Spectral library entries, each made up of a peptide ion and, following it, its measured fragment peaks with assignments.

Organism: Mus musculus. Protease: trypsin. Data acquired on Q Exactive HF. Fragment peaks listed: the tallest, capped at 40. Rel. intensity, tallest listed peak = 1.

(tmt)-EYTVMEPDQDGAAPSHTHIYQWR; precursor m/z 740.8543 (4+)
(101.072, 0.129) <imm. Q>
(102.056, 0.140) <imm. E>
(104.054, 0.260) <imm. M>
(110.072, 0.429) <imm. H>
(175.119, 0.212) <y1+>
(185.092, 0.180) <PS internal>
(213.088, 0.253) <PD internal>
(230.114, 0.133)
(230.171, 0.324) <intact tag>
(239.114, 0.118) <HT internal>
(244.093, 0.190) <DQ internal>
(331.219, 0.096) <a1+>
(341.146, 0.151) <PDQ internal>
(359.213, 0.292) <b1+>
(361.198, 0.095) <y2+>
(456.173, 0.121) <PDQD internal>
(489.259, 0.088) <y3+>
(522.278, 0.369) <b2+>
(561.784, 0.089) <y8-H2O++>
(579.296, 0.165)
(595.330, 0.139) <a3+>
(605.314, 0.306) <b3-H2O+>
(623.325, 1.000) <b3+>
(652.321, 0.360) <y4+>
(662.833, 0.168) <y10++>
(678.366, 0.089)
(694.399, 0.240) <a4+>
(704.383, 0.213) <b4-H2O+>
(722.394, 0.964) <b4+>
(762.380, 0.083) <y13++>
(765.406, 0.280) <y5+>
(802.446, 0.096)
(853.435, 0.426) <b5+>
(902.466, 0.417) <y6+>
(939.505, 0.109)
(954.482, 0.086) <a6+>
(982.477, 0.289) <b6+>
(1003.514, 0.345) <y7+>
(1227.602, 0.087) <y9+>
(1324.647, 0.335) <y10+>
Confidence: near certain, 99%

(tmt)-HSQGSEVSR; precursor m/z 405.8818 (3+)
(101.072, 0.179) <imm. Q>
(102.056, 0.128) <imm. E>
(105.067, 0.093)
(110.072, 0.313) <imm. H>
(112.088, 0.102) <imm. R-NH3>
(116.071, 0.114)
(158.093, 0.209) <y1-NH3+>
(170.121, 0.772)
(173.150, 0.120)
(175.119, 0.481) <y1+>
(176.160, 0.107)
(181.061, 0.073)
(184.118, 0.392) <b1++>
(189.088, 0.080) <SE-CO internal>
(204.632, 0.046)
(213.637, 0.104)
(214.258, 0.055)
(217.083, 0.147) <SE internal>
(227.143, 0.269)
(230.171, 1.000) <intact tag>
(236.148, 0.278)
(245.125, 0.210) <y2-NH3+>
(256.094, 0.148)
(262.151, 0.295) <y2+>
(282.659, 0.111) <b3-H2O++>
(339.234, 0.270) <a1+>
(342.703, 0.144)
(344.193, 0.082) <y3-NH3+>
(361.220, 0.405) <y3+>
(367.230, 0.764) <b1+>
(373.706, 0.065)
(426.267, 0.093) <a2+>
(436.251, 0.197) <b2-H2O+>
(454.264, 0.183) <b2+>
(472.253, 0.074) <y4-H2O+>
(490.262, 0.257) <y4+>
(577.296, 0.116) <y5+>
(616.306, 0.074) <y6-H2O+>
(634.317, 0.386) <y6+>
(745.348, 0.214) <y7-NH3+>
Confidence: near certain, 99%